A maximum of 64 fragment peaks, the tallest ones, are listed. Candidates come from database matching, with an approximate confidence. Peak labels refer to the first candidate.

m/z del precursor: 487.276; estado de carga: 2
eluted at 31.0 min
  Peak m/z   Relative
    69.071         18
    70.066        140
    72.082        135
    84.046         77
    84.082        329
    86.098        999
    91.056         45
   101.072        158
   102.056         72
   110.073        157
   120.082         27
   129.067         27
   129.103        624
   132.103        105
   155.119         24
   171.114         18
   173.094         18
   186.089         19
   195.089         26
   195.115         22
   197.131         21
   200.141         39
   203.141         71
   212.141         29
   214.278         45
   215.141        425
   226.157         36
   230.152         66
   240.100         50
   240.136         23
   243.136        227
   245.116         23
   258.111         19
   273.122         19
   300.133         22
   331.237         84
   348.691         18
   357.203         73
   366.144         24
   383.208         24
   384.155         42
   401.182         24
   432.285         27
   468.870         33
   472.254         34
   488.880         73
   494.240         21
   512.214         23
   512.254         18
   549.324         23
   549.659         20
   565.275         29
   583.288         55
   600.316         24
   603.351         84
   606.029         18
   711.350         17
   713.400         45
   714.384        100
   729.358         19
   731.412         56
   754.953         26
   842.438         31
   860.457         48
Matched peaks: y1 at 132.10; y2 at 203.14; y3 at 331.24; y4 at 432.29; y6 at 603.35; y7 at 731.41; y8 at 860.46; b2 at 243.14; b8 at 842.44; y7-H2O at 713.40; y7-NH3 at 714.38; y7-H2O^2 at 357.20; a2 at 215.14; internal QG at 186.09; internal KA at 200.14; internal TK-H2O at 212.14; internal TK at 230.15; internal EQ-H2O at 240.10; internal EQ at 258.11; internal GNT at 273.12; internal QGN at 300.13; internal QGNT at 401.18; immonium E-H2O at 84.05; immonium K-NH3 at 84.08; immonium L/I at 86.10; immonium Q at 101.07; immonium E at 102.06
Proposed sequence: IEQGNTKAL (confidence 0.99)
PTMs: none | Chemical formula: C41H72N12O15 | Monoisotopic mass: 972.5240 Da | Share of listed intensity explained: 63% | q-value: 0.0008 | Source protein: Exosome complex component RRP41 (EXOSC4, Q9NPD3) | Observed mass: 972.537 Da | Residues whose order the peaks leave open: G4-N5

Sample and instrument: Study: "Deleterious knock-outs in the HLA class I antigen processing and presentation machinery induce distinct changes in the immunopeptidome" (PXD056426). This one is from Homo sapiens. Experimental condition: strain: HAP1; material: cultured cells; extract: HLA class I immunopeptides (W6/32 immunoprecipitation). The samples were not digested with a protease. For these measurements the instrument was Q Exactive HF and fragmentation was done by HCD.